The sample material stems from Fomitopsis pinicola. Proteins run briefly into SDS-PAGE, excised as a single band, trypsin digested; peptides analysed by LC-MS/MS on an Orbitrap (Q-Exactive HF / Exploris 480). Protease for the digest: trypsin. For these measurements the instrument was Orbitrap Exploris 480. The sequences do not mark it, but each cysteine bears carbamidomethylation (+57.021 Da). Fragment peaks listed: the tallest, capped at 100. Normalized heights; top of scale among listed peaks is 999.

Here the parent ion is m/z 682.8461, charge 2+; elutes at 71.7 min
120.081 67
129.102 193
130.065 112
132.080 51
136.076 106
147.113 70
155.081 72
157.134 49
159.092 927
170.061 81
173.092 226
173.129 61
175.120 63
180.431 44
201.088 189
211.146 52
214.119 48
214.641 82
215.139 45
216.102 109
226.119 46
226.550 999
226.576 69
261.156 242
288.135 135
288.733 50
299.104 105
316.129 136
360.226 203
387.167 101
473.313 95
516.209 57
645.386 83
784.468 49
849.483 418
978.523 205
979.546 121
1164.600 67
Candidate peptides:
1. AEWEGFTAIVNK [0.99]
Theoretical neutral mass: 1363.6772 Da; Precursor mass error: +0.3 ppm; Intensity explained: 58%; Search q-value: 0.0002; Neutral mass: 1363.678 Da; Residues the ladder does not order: A1-E2, G5-A8
Ion assignments:
ion	m/z
immonium F	120.08
y1-H2O	129.10
y1	147.11
immonium W	159.09
a2	173.09
b2	201.09
internal VN	214.12
y2	261.16
internal EW-CO	288.14
internal EW	316.13
y3	360.23
b3	387.17
y4	473.31
b4	516.21
y8	849.48
y9	978.52
y10	1164.60